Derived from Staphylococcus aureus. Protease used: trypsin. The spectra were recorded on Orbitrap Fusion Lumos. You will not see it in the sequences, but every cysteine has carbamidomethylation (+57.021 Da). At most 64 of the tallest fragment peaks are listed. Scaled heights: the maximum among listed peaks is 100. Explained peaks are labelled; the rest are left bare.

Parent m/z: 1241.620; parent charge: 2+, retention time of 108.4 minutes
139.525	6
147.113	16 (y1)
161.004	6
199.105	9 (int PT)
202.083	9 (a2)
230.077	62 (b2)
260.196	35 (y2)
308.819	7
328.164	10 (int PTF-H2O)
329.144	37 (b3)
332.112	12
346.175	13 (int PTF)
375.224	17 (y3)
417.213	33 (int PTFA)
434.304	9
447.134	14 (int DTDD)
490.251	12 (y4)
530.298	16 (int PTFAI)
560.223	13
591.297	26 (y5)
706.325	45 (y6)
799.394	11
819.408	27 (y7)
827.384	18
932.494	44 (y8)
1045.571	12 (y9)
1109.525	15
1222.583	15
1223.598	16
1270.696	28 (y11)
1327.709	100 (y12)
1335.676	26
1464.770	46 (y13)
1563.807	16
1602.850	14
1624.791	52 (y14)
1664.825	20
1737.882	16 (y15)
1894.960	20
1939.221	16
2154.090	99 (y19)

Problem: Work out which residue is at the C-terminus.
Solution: Lysine [K].

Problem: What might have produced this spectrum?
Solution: {"NDVPTFAICHGPQILIDTDDLK": "99%"}

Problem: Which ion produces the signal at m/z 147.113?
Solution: The ion observed at m/z 147.113 is y1. It represents the last residue (K), charge 1+.